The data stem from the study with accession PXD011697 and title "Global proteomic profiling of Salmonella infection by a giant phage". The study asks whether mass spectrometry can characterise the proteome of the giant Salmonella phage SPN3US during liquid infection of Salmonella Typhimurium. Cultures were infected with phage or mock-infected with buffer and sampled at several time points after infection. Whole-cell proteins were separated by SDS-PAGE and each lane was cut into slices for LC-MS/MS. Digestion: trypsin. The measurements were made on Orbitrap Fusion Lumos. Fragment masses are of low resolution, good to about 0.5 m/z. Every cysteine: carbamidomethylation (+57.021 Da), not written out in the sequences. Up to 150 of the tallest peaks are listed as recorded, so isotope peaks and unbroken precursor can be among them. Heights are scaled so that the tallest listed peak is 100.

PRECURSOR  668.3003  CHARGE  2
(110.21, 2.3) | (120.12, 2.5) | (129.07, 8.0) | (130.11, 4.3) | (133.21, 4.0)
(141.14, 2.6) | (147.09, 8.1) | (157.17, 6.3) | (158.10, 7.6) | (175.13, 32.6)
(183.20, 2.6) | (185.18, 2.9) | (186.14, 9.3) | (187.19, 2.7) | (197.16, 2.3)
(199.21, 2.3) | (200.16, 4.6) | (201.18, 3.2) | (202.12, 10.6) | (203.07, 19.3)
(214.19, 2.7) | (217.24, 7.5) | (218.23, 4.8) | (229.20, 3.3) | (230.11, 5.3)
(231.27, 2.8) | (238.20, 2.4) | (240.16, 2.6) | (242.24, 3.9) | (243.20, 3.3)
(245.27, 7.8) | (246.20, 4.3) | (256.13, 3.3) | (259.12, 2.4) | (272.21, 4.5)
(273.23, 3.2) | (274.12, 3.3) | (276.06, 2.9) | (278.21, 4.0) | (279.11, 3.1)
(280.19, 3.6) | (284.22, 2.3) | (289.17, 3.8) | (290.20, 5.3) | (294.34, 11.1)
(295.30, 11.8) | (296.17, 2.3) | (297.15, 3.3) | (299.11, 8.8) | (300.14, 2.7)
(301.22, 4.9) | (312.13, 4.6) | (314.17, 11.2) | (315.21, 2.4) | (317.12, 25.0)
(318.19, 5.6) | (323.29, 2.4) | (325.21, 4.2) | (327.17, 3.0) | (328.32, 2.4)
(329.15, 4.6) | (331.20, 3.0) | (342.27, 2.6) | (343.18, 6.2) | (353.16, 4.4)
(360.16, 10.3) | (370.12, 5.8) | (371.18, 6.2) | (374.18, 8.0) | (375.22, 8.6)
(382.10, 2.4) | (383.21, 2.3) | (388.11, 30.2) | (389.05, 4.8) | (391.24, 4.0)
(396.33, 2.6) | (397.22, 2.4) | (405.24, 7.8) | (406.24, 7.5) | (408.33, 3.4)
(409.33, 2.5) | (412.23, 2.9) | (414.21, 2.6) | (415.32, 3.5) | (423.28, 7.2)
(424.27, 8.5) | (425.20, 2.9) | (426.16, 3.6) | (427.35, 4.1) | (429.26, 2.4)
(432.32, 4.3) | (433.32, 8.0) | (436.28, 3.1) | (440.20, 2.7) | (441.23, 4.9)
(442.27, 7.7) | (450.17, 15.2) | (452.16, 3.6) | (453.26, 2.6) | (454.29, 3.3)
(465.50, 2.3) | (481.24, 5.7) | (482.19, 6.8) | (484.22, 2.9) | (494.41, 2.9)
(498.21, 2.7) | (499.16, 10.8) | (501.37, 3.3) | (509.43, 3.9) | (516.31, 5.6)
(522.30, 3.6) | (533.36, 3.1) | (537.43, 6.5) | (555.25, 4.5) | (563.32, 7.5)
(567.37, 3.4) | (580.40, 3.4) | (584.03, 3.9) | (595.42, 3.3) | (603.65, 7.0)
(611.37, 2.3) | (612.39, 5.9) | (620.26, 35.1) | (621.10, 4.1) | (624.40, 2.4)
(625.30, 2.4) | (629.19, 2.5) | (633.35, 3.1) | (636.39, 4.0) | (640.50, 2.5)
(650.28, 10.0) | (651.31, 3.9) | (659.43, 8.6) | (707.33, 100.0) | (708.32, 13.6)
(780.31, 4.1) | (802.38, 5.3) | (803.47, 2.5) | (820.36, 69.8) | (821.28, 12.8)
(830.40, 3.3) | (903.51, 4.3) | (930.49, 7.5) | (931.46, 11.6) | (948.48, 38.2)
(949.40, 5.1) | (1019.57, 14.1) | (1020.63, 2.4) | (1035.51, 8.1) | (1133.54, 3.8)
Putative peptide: SDNAQLSGLCDR [99%]
PTMs: only the fixed ones; Elemental formula: C51H86N18O22S; Calculated monoisotopic mass: 1334.5885 Da; Share of listed intensity explained: 50%; Stretches of unproven order: S1-D2, D11-R12
Fragment assignments: y1-NH3 (158.10), y1 or a2 (175.13), b2 (203.07), a3 (289.17), y2 (290.20), b3-H2O (299.11), b3 (317.12), a4 (360.16), b4-H2O (370.12), b4-NH3 (371.18), b4 (388.11), b4 iso1 (389.05), y3 (450.17), b5-H2O (498.21), b5-NH3 (499.16), y4 (563.32), y5 (620.26), y5 iso1 (621.10), p-H2O^2 (659.43), y6 (707.33), y6 iso1 (708.32), y7-H2O (802.38), y7 (820.36), y7 iso1 (821.28), y8-H2O (930.49), y8-NH3 (931.46), y8 (948.48), y8 iso1 (949.40), y9 (1019.57), y9 iso1 (1020.63)